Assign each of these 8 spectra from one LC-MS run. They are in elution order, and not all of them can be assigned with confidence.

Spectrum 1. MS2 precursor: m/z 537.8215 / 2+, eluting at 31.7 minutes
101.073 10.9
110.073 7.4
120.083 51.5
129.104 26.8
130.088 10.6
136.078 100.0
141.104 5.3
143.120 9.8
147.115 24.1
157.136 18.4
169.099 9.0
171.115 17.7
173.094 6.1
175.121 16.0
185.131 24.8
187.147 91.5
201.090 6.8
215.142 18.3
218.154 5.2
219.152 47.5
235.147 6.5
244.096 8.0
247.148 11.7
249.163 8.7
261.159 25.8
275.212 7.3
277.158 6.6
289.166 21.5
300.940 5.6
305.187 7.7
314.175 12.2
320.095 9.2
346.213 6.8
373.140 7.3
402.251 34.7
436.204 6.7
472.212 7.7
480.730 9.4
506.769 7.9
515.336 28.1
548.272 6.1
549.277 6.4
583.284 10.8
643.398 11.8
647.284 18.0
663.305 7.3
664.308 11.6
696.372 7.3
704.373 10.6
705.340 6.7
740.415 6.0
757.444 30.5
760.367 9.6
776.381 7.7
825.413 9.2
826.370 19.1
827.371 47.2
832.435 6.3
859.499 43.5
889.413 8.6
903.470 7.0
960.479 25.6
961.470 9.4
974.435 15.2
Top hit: unassigned
Measured neutral mass: 1073.628 Da

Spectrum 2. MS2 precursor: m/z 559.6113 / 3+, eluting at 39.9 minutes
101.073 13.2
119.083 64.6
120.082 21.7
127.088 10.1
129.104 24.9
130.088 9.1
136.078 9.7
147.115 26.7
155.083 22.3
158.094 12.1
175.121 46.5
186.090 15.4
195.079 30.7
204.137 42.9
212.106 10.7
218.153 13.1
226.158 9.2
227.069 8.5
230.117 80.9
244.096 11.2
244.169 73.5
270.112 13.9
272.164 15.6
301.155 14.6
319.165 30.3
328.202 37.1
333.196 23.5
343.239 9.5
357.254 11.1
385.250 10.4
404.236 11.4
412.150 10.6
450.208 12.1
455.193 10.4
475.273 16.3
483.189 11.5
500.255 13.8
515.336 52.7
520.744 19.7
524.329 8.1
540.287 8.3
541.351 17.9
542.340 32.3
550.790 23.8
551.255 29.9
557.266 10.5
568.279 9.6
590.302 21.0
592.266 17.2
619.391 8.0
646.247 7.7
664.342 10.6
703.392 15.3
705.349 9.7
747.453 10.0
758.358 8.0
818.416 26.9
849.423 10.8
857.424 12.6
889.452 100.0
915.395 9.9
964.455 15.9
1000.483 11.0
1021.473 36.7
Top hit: AHNLETSAFIDGDTGK with an M+1 precursor
Confidence: very low, 30%
Measured neutral mass: 1675.812 Da (M+1 peak)
Fragment assignments:
101.073 13.2 "?"
119.083 64.6 "?"
120.082 21.7 "imm. F"
127.088 10.1 "?"
129.104 24.9 "?"
130.088 9.1 "y1-17"
136.078 9.7 "?"
147.115 26.7 "y1"
155.083 22.3 "?"
158.094 12.1 "?"
175.121 46.5 "?"
186.090 15.4 "?"
195.079 30.7 "?"
204.137 42.9 "y2"
212.106 10.7 "?"
218.153 13.1 "?"
226.158 9.2 "?"
227.069 8.5 "?"
230.117 80.9 "y5-18^2"
244.096 11.2 "?"
244.169 73.5 "?"
270.112 13.9 "?"
272.164 15.6 "?"
301.155 14.6 "?"
319.165 30.3 "?"
328.202 37.1 "?"
333.196 23.5 "?"
343.239 9.5 "?"
357.254 11.1 "?"
385.250 10.4 "?"
404.236 11.4 "?"
412.150 10.6 "?"
450.208 12.1 "?"
455.193 10.4 "?"
475.273 16.3 "?"
483.189 11.5 "?"
500.255 13.8 "?"
515.336 52.7 "?"
520.744 19.7 "?"
524.329 8.1 "?"
540.287 8.3 "?"
541.351 17.9 "?"
542.340 32.3 "?"
550.790 23.8 "?"
551.255 29.9 "?"
557.266 10.5 "?"
568.279 9.6 "?"
590.302 21.0 "?"
592.266 17.2 "y6"
619.391 8.0 "?"
646.247 7.7 "?"
664.342 10.6 "?"
703.392 15.3 "?"
705.349 9.7 "y7"
747.453 10.0 "?"
758.358 8.0 "?"
818.416 26.9 "?"
849.423 10.8 "?"
857.424 12.6 "?"
889.452 100.0 "?"
915.395 9.9 "?"
964.455 15.9 "?"
1000.483 11.0 "?"
1021.473 36.7 "?"

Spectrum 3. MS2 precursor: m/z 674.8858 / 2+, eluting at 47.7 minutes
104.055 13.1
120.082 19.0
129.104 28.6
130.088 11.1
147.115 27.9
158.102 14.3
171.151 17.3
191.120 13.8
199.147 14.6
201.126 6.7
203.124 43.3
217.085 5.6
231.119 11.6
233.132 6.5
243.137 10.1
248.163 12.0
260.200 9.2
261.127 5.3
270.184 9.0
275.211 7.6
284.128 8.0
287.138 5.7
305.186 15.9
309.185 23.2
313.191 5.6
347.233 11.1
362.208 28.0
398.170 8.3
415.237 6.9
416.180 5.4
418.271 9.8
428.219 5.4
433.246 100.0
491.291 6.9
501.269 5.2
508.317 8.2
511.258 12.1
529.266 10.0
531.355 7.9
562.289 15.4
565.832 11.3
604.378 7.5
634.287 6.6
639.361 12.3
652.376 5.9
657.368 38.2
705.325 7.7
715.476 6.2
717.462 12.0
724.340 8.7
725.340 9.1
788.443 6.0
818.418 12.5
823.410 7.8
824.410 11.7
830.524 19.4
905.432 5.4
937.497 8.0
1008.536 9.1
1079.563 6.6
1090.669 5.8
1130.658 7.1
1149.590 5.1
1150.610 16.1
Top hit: AFDK[+57.0215]DAIIASLK
Confidence: low, 45%
Alternatives: AFDKD[+57.0215]AIIASLK (very low, 25%)
The site of the modification is ambiguous.
Measured neutral mass: 1347.757 Da
Fragment assignments (best match):
104.055 13.1 "?"
120.082 19.0 "imm. F"
129.104 28.6 "y1-18"
130.088 11.1 "y1-17"
147.115 27.9 "y1"
158.102 14.3 "?"
171.151 17.3 "?"
191.120 13.8 "a2"
199.147 14.6 "?"
201.126 6.7 "?"
203.124 43.3 "?"
217.085 5.6 "?"
231.119 11.6 "?"
233.132 6.5 "?"
243.137 10.1 "?"
248.163 12.0 "?"
260.200 9.2 "y2"
261.127 5.3 "?"
270.184 9.0 "?"
275.211 7.6 "?"
284.128 8.0 "?"
287.138 5.7 "?"
305.186 15.9 "?"
309.185 23.2 "?"
313.191 5.6 "?"
347.233 11.1 "y3"
362.208 28.0 "?"
398.170 8.3 "?"
415.237 6.9 "?"
416.180 5.4 "int(DK[+57.0215]D)"
418.271 9.8 "y4"
428.219 5.4 "?"
433.246 100.0 "?"
491.291 6.9 "?"
501.269 5.2 "?"
508.317 8.2 "y9^2"
511.258 12.1 "?"
529.266 10.0 "?"
531.355 7.9 "y5"
562.289 15.4 "?"
565.832 11.3 "y10^2"
604.378 7.5 "?"
634.287 6.6 "b5"
639.361 12.3 "y11^2"
652.376 5.9 "?"
657.368 38.2 "?"
705.325 7.7 "b6"
715.476 6.2 "y7"
717.462 12.0 "?"
724.340 8.7 "?"
725.340 9.1 "?"
788.443 6.0 "?"
818.418 12.5 "b7"
823.410 7.8 "?"
824.410 11.7 "?"
830.524 19.4 "?"
905.432 5.4 "?"
937.497 8.0 "?"
1008.536 9.1 "?"
1079.563 6.6 "?"
1090.669 5.8 "?"
1130.658 7.1 "y10"
1149.590 5.1 "?"
1150.610 16.1 "?"

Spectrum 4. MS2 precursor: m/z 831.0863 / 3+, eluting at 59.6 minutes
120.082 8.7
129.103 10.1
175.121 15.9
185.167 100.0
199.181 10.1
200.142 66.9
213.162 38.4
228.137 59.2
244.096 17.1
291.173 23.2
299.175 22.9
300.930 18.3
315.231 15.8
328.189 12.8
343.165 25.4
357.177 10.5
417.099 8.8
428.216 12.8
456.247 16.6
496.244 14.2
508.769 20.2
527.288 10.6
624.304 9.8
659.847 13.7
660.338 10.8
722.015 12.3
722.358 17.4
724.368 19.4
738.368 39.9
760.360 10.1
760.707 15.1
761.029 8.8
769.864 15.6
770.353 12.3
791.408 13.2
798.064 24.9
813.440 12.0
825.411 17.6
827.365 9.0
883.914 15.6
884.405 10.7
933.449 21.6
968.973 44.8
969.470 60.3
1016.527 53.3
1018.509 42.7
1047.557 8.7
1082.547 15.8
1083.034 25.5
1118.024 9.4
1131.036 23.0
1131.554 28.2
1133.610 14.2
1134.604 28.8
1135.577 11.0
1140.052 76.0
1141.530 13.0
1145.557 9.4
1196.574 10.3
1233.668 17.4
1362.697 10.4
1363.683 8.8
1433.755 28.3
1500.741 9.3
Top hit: VLDGAVAVLDGAAGVEPQTETVWR with a calcium ion in place of two protons (+37.947 Da); the site is not settled
Confidence: high, 90%
Measured neutral mass: 2490.237 Da
Fragment assignments:
120.082 8.7 "?"
129.103 10.1 "?"
175.121 15.9 "y1"
185.167 100.0 "a2"
199.181 10.1 "?"
200.142 66.9 "?"
213.162 38.4 "b2"
228.137 59.2 "int(GAV)"
244.096 17.1 "int(DGA)"
291.173 23.2 "?"
299.175 22.9 "int(GAVA)"
300.930 18.3 "?"
315.231 15.8 "?"
328.189 12.8 "b3"
343.165 25.4 "int(DGAV)"
357.177 10.5 "?"
417.099 8.8 "?"
428.216 12.8 "?"
456.247 16.6 "b5"
496.244 14.2 "?"
508.769 20.2 "y8^2"
527.288 10.6 "?"
624.304 9.8 "?"
659.847 13.7 "?"
660.338 10.8 "?"
722.015 12.3 "?"
722.358 17.4 "y13^2"
724.368 19.4 "?"
738.368 39.9 "?"
760.360 10.1 "?"
760.707 15.1 "?"
761.029 8.8 "?"
769.864 15.6 "?"
770.353 12.3 "?"
791.408 13.2 "y6"
798.064 24.9 "y23^3"
813.440 12.0 "?"
825.411 17.6 "parent-17^3"
827.365 9.0 "y15^2"
883.914 15.6 "y16^2"
884.405 10.7 "?"
933.449 21.6 "y17^2"
968.973 44.8 "y18^2"
969.470 60.3 "y18^2 M+1"
1016.527 53.3 "y8"
1018.509 42.7 "y19^2"
1047.557 8.7 "?"
1082.547 15.8 "y21^2"
1083.034 25.5 "?"
1118.024 9.4 "?"
1131.036 23.0 "y22-18^2"
1131.554 28.2 "y22-17^2"
1133.610 14.2 "?"
1134.604 28.8 "?"
1135.577 11.0 "?"
1140.052 76.0 "y22^2"
1141.530 13.0 "?"
1145.557 9.4 "y9"
1196.574 10.3 "y23^2"
1233.668 17.4 "?"
1362.697 10.4 "?"
1363.683 8.8 "?"
1433.755 28.3 "?"
1500.741 9.3 "y14"

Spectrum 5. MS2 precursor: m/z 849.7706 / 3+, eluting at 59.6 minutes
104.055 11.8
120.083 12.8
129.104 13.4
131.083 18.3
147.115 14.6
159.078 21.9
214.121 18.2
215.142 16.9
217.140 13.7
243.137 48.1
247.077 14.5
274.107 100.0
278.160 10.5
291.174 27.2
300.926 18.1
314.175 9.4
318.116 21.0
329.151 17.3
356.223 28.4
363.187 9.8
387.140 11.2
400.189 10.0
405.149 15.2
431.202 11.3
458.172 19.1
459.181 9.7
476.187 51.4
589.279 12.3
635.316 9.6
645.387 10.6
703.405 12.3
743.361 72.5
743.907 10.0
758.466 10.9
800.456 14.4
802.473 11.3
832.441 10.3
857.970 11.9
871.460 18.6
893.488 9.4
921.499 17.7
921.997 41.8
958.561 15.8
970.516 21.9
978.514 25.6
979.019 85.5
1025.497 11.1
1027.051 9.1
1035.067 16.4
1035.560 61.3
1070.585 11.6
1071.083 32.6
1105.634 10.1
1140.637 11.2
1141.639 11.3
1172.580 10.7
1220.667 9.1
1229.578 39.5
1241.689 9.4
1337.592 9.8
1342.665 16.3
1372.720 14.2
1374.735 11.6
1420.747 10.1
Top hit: SADMAINGADLIMTGLVKPGPEMGR with an M+3 precursor
Confidence: moderate, 75%
Alternatives: SADMAIN[+0.9840]GADLIMTGLVKPGPEMGR with an M+2 precursor (very low, 25%)
The extra dalton could be deamidation or an isotope peak.
Source protein: CCA-adding enzyme (cca, A0ABM9V190)
Measured neutral mass: 2546.290 Da (M+3 peak)
Fragment assignments (best match):
104.055 11.8 "imm. M"
120.083 12.8 "?"
129.104 13.4 "?"
131.083 18.3 "a2"
147.115 14.6 "?"
159.078 21.9 "b2"
214.121 18.2 "?"
215.142 16.9 "?"
217.140 13.7 "?"
243.137 48.1 "?"
247.077 14.5 "?"
274.107 100.0 "b3"
278.160 10.5 "?"
291.174 27.2 "?"
300.926 18.1 "?"
314.175 9.4 "?"
318.116 21.0 "int(ADM)"
329.151 17.3 "?"
356.223 28.4 "?"
363.187 9.8 "y3"
387.140 11.2 "b4-18"
400.189 10.0 "?"
405.149 15.2 "b4"
431.202 11.3 "int(DMAI)"
458.172 19.1 "b5-18"
459.181 9.7 "?"
476.187 51.4 "b5"
589.279 12.3 "y5"
635.316 9.6 "?"
645.387 10.6 "?"
703.405 12.3 "?"
743.361 72.5 "y7"
743.907 10.0 "?"
758.466 10.9 "?"
800.456 14.4 "?"
802.473 11.3 "?"
832.441 10.3 "?"
857.970 11.9 "?"
871.460 18.6 "y8"
893.488 9.4 "?"
921.499 17.7 "y18^2"
921.997 41.8 "y18^2 M+1"
958.561 15.8 "?"
970.516 21.9 "y9"
978.514 25.6 "b20^2"
979.019 85.5 "b20^2 M+1"
1025.497 11.1 "?"
1027.051 9.1 "b21^2"
1035.067 16.4 "y20^2"
1035.560 61.3 "y20^2 M+1"
1070.585 11.6 "y21^2"
1071.083 32.6 "y21^2 M+1"
1105.634 10.1 "?"
1140.637 11.2 "y11"
1141.639 11.3 "y11 M+1"
1172.580 10.7 "b12"
1220.667 9.1 "?"
1229.578 39.5 "?"
1241.689 9.4 "y12"
1337.592 9.8 "?"
1342.665 16.3 "?"
1372.720 14.2 "y13"
1374.735 11.6 "?"
1420.747 10.1 "?"

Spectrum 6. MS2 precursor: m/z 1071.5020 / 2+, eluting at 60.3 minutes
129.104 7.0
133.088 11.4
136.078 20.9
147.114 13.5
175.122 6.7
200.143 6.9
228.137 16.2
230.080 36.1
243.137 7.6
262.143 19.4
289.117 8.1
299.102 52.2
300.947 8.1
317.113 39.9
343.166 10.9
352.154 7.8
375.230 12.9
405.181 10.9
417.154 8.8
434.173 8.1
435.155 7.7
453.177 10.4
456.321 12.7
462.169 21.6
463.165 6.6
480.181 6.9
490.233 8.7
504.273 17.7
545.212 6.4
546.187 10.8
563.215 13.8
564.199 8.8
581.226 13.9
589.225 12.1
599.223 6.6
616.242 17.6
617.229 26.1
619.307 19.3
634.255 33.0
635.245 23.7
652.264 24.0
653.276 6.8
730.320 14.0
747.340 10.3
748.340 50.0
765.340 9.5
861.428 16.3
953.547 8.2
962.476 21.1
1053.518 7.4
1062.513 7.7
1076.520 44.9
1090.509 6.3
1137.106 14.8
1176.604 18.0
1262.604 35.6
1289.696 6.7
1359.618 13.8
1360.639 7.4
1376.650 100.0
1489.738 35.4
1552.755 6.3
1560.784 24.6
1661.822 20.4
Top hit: DNSYTAINWNTIEDELDK with an M+1 precursor
Confidence: very high, 99%
PTMs: none
Monoisotopic mass: 2139.9597 Da
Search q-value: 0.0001
Measured neutral mass: 2140.989 Da (M+1 peak)
Residues the ladder does not order: D1-N2
Fragment assignments:
129.104 7.0 "y1-18"
133.088 11.4 "?"
136.078 20.9 "imm. Y"
147.114 13.5 "y1"
175.122 6.7 "?"
200.143 6.9 "int(IN-28)"
228.137 16.2 "int(IN)"
230.080 36.1 "b2"
243.137 7.6 "int(IE)"
262.143 19.4 "y2"
289.117 8.1 "a3"
299.102 52.2 "b3-18"
300.947 8.1 "?"
317.113 39.9 "b3"
343.166 10.9 "?"
352.154 7.8 "int(SYT)"
375.230 12.9 "y3"
405.181 10.9 "?"
417.154 8.8 "?"
434.173 8.1 "?"
435.155 7.7 "?"
453.177 10.4 "?"
456.321 12.7 "?"
462.169 21.6 "b4-18"
463.165 6.6 "?"
480.181 6.9 "b4"
490.233 8.7 "?"
504.273 17.7 "y4"
545.212 6.4 "?"
546.187 10.8 "?"
563.215 13.8 "b5-18"
564.199 8.8 "b5-17"
581.226 13.9 "b5"
589.225 12.1 "?"
599.223 6.6 "?"
616.242 17.6 "?"
617.229 26.1 "?"
619.307 19.3 "y5"
634.255 33.0 "b6-18"
635.245 23.7 "b6-17"
652.264 24.0 "b6"
653.276 6.8 "?"
730.320 14.0 "?"
747.340 10.3 "b7-18"
748.340 50.0 "y6"
765.340 9.5 "?"
861.428 16.3 "y7"
953.547 8.2 "?"
962.476 21.1 "y8"
1053.518 7.4 "?"
1062.513 7.7 "?"
1076.520 44.9 "y9"
1090.509 6.3 "?"
1137.106 14.8 "?"
1176.604 18.0 "?"
1262.604 35.6 "y10"
1289.696 6.7 "?"
1359.618 13.8 "y11-17"
1360.639 7.4 "?"
1376.650 100.0 "y11"
1489.738 35.4 "y12"
1552.755 6.3 "?"
1560.784 24.6 "y13"
1661.822 20.4 "y14"

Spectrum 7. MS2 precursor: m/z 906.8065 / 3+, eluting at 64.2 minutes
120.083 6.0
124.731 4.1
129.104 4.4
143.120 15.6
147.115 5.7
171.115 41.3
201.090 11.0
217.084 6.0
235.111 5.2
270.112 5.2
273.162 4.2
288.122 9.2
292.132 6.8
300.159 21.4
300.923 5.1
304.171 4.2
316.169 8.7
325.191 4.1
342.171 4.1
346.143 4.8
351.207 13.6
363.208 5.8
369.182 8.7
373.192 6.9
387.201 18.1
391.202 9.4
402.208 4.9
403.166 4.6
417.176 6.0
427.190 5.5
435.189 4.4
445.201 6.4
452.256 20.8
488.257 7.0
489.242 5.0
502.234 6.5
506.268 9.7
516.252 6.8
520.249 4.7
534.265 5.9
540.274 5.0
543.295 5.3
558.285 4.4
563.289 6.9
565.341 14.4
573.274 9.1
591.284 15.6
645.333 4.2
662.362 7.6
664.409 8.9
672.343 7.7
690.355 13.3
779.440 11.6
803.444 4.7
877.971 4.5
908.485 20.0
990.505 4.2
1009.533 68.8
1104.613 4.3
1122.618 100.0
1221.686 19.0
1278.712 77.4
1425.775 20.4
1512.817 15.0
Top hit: DVETLYEIPLNLQAQGMDDVVLNK with an M+1 precursor
Confidence: low, 60%
Measured neutral mass: 2717.398 Da (M+1 peak)
Fragment assignments:
120.083 6.0 "?"
124.731 4.1 "?"
129.104 4.4 "y1-18"
143.120 15.6 "?"
147.115 5.7 "y1"
171.115 41.3 "?"
201.090 11.0 "?"
217.084 6.0 "?"
235.111 5.2 "?"
270.112 5.2 "?"
273.162 4.2 "?"
288.122 9.2 "?"
292.132 6.8 "?"
300.159 21.4 "?"
300.923 5.1 "?"
304.171 4.2 "?"
316.169 8.7 "?"
325.191 4.1 "?"
342.171 4.1 "?"
346.143 4.8 "?"
351.207 13.6 "?"
363.208 5.8 "?"
369.182 8.7 "?"
373.192 6.9 "?"
387.201 18.1 "?"
391.202 9.4 "?"
402.208 4.9 "?"
403.166 4.6 "?"
417.176 6.0 "?"
427.190 5.5 "b4-18"
435.189 4.4 "?"
445.201 6.4 "b4"
452.256 20.8 "?"
488.257 7.0 "?"
489.242 5.0 "?"
502.234 6.5 "?"
506.268 9.7 "?"
516.252 6.8 "?"
520.249 4.7 "?"
534.265 5.9 "?"
540.274 5.0 "b5-18"
543.295 5.3 "?"
558.285 4.4 "b5"
563.289 6.9 "?"
565.341 14.4 "?"
573.274 9.1 "?"
591.284 15.6 "?"
645.333 4.2 "?"
662.362 7.6 "?"
664.409 8.9 "?"
672.343 7.7 "?"
690.355 13.3 "?"
779.440 11.6 "?"
803.444 4.7 "?"
877.971 4.5 "y16^2"
908.485 20.0 "?"
990.505 4.2 "y9"
1009.533 68.8 "?"
1104.613 4.3 "?"
1122.618 100.0 "?"
1221.686 19.0 "?"
1278.712 77.4 "?"
1425.775 20.4 "?"
1512.817 15.0 "?"

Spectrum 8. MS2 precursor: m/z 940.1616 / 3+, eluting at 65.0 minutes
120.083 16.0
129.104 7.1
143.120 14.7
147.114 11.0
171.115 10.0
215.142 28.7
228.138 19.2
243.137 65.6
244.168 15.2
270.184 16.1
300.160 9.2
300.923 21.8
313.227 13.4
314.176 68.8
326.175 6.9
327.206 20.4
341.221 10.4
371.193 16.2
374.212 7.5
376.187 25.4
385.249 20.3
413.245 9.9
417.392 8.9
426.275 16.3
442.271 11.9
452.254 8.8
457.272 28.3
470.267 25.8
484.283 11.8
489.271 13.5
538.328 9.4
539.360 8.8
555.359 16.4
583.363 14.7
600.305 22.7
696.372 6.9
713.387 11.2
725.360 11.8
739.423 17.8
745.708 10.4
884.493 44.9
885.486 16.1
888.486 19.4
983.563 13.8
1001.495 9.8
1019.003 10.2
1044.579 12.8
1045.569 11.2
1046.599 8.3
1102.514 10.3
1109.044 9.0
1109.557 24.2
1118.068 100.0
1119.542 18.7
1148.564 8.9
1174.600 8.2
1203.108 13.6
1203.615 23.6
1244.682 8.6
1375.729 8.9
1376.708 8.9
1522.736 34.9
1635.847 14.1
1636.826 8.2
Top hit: LEAVGLPTSSNLIGTSEFFDHLINDK with an M+1 precursor
Confidence: very high, 99%
PTMs: none
Monoisotopic mass: 2816.4232 Da
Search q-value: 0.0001
Source protein: 3-dehydroquinate synthase (aroB, A0AB35G176)
Measured neutral mass: 2817.463 Da (M+1 peak)
Residues the ladder does not order: L1-E2, P7-T8, S9-L12, G14-E17, F18-D20, H21-L22, N24-D25
Fragment assignments:
120.083 16.0 "imm. F"
129.104 7.1 "y1-18"
143.120 14.7 "int(AV-28)"
147.114 11.0 "y1"
171.115 10.0 "int(AV)"
215.142 28.7 "a2"
228.138 19.2 "int(NL)"
243.137 65.6 "b2"
244.168 15.2 "?"
270.184 16.1 "int(VGL)"
300.160 9.2 "int(EAV)"
300.923 21.8 "?"
313.227 13.4 "?"
314.176 68.8 "b3"
326.175 6.9 "?"
327.206 20.4 "?"
341.221 10.4 "int(NLI)"
371.193 16.2 "?"
374.212 7.5 "?"
376.187 25.4 "y3"
385.249 20.3 "a4"
413.245 9.9 "b4"
417.392 8.9 "?"
426.275 16.3 "?"
442.271 11.9 "a5"
452.254 8.8 "b5-18"
457.272 28.3 "?"
470.267 25.8 "b5"
484.283 11.8 "?"
489.271 13.5 "y4"
538.328 9.4 "?"
539.360 8.8 "?"
555.359 16.4 "a6"
583.363 14.7 "b6"
600.305 22.7 "int(PTSSNL)"
696.372 6.9 "?"
713.387 11.2 "?"
725.360 11.8 "?"
739.423 17.8 "y6"
745.708 10.4 "?"
884.493 44.9 "?"
885.486 16.1 "?"
888.486 19.4 "?"
983.563 13.8 "?"
1001.495 9.8 "?"
1019.003 10.2 "y18^2"
1044.579 12.8 "?"
1045.569 11.2 "?"
1046.599 8.3 "?"
1102.514 10.3 "?"
1109.044 9.0 "y20-18^2"
1109.557 24.2 "y20-17^2"
1118.068 100.0 "y20^2"
1119.542 18.7 "?"
1148.564 8.9 "y9"
1174.600 8.2 "y21^2"
1203.108 13.6 "y22^2"
1203.615 23.6 "y22^2 M+1"
1244.682 8.6 "?"
1375.729 8.9 "?"
1376.708 8.9 "?"
1522.736 34.9 "y13"
1635.847 14.1 "y14"
1636.826 8.2 "?"

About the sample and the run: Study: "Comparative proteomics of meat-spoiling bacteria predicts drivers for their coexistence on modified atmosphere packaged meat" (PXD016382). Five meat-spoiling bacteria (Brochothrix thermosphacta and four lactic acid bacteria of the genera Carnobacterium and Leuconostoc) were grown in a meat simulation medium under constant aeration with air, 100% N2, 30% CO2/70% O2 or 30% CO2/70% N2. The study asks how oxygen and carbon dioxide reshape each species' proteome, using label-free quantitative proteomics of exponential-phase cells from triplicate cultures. Sample conditions: material: bacterial cells; medium: meat simulation medium; time: exponential growth phase. Protease: trypsin. Measured on Q Exactive HF-X (HCD).